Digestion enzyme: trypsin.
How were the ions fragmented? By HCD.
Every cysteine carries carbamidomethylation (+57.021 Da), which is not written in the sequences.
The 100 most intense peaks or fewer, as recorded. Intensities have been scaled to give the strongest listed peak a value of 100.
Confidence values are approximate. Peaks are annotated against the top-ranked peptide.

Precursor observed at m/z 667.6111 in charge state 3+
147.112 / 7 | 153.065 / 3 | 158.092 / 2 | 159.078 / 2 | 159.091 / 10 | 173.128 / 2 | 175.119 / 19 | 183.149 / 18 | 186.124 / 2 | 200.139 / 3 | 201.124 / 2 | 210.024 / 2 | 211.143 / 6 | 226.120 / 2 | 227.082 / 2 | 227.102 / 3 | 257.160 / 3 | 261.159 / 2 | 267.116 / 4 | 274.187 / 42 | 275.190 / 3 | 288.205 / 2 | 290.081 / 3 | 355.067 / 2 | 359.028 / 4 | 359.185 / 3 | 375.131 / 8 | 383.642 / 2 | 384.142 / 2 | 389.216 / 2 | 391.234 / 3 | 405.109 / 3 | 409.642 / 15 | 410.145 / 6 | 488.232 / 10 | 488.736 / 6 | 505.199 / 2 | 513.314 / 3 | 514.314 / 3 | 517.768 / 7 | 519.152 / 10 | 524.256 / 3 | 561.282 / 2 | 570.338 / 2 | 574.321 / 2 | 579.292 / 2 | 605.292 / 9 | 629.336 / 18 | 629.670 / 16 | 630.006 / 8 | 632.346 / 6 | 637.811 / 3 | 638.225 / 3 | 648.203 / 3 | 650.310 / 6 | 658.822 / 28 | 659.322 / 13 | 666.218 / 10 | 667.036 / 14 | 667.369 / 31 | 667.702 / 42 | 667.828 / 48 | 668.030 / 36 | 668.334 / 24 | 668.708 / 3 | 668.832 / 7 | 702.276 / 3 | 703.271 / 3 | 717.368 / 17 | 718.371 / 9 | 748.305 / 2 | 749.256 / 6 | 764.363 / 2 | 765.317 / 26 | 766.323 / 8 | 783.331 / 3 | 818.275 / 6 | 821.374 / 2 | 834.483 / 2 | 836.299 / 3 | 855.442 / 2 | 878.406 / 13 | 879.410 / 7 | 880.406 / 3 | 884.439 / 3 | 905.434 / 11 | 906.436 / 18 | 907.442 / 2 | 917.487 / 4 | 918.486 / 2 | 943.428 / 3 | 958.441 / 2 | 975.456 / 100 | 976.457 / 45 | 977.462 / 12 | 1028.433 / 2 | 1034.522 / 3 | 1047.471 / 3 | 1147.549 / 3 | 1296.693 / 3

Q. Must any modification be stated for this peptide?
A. No, none to report.

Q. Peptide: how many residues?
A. Peptide length = 17 residues.

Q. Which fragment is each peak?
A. [(175.119, "y1"), (274.187, "y2"), (389.216, "y3"), (605.292, "y5"), (765.317, "y6"), (878.406, "y7"), (975.456, "y8"), (488.232, "y8^2"), (290.081, "b2"), (405.109, "b3"), (519.152, "b5"), (158.092, "y1-NH3"), (257.160, "y2-NH3"), (958.441, "y8-NH3"), (648.203, "b6-H2O"), (749.256, "b7-H2O"), (183.149, "int(PL-CO)"), (211.143, "int(PL)"), (702.276, "int(PLCSED)"), (275.190, "y2 isotope"), (488.736, "y8^2 isotope"), (766.323, "y6 isotope"), (879.410, "y7 isotope"), (880.406, "y7 2nd isotope"), (976.457, "y8 isotope"), (977.462, "y8 2nd isotope")]

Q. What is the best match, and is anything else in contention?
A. CEDGGFTCVPLCSEDVR
Confidence: 99%
Not ruled out: -

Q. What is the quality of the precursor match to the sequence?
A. Compared with the calculated m/z (667.6097), the error amounts to +2.0 ppm.

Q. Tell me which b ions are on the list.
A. b2, b3 and b5.

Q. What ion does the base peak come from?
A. The signal at m/z 975.456 corresponds to y8, namely the last 8 residues (PLCSEDVR), charge 1+.

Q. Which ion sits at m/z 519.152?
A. m/z 519.152 = b5; the first 5 residues (CEDGG), charge 1+.